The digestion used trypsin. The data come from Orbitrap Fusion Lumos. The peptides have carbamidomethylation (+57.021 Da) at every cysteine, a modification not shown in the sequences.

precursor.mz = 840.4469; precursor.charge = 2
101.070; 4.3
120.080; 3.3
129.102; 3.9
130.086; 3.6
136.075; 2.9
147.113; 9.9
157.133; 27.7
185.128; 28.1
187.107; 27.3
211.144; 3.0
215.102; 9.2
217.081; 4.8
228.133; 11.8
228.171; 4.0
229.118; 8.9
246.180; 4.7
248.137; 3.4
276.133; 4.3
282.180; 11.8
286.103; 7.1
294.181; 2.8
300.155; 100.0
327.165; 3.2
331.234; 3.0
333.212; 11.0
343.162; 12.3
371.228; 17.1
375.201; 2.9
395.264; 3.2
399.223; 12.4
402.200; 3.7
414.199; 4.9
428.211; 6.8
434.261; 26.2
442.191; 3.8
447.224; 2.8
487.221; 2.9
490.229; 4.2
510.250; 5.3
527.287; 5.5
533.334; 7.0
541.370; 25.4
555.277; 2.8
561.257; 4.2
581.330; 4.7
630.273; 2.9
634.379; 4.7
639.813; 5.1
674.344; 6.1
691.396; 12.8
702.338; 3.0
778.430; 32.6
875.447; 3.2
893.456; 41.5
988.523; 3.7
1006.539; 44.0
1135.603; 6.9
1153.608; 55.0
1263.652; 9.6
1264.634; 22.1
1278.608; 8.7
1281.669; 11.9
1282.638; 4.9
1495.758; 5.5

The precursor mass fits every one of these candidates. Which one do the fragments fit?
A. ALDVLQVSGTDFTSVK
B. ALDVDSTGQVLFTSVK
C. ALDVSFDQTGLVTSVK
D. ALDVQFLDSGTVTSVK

Choice D (ALDVQFLDSGTVTSVK). Matches among the b and y ions: 10 for A, 11 for B, 10 for C and 18 for D.

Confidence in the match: confident, 99%
Peak labels:
101.070 Imm-Q
120.080 Imm-F
129.102 y_1-H2O
130.086 y_1-NH3
147.113 y_1
157.133 a_2
185.128 b_2
187.107 internal-SV
215.102 internal-DV
228.133 internal-VQ
228.171 y_2-H2O
229.118 internal-LD
246.180 y_2
248.137 internal-QF-CO
276.133 internal-QF
300.155 b_3
333.212 y_3
343.162 internal-DVQ
371.228 a_4
375.201 internal-VQF
399.223 b_4
434.261 y_4
490.229 internal-DVQF
510.250 b_5-NH3
527.287 b_5
533.334 y_5
634.379 y_6
674.344 b_6
691.396 y_7
778.430 y_8
875.447 y_9-H2O
893.456 y_9
988.523 y_10-H2O
1006.539 y_10
1135.603 y_11-H2O
1153.608 y_11
1263.652 y_12-H2O
1264.634 y_12-NH3
1281.669 y_12
1495.758 y_14